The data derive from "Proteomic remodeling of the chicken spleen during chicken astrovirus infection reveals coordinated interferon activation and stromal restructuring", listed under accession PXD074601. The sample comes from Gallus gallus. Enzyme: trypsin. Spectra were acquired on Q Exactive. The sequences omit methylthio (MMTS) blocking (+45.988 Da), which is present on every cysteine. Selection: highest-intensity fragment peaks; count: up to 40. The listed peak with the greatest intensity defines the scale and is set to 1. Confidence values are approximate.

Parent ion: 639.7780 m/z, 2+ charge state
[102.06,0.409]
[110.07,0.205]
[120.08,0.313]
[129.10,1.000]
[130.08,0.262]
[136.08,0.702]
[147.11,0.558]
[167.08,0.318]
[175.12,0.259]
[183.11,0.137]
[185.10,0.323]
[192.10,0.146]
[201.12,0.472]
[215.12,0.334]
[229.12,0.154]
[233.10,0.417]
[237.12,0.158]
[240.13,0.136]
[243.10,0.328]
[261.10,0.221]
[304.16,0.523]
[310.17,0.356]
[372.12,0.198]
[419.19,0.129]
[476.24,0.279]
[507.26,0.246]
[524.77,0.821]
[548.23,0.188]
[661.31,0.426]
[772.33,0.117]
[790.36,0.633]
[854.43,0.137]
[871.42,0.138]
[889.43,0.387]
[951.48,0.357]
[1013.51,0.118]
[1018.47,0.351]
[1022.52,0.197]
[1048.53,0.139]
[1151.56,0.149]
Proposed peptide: EMEVELEDER
Est. probability: 0.99
Modified residues: none
Precursor mass error: -2.4 ppm
Explained intensity: 32%
Bond coverage: 8 of 9
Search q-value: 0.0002
Explained peaks:
ion	m/z
y1	175.12
y2	304.16
y3	419.19
y4	548.23
y5	661.31
y6	790.36
y7	889.43
y8	1018.47
y7-H2O	871.42
b3-H2O	372.12
a1	102.06
a2	233.10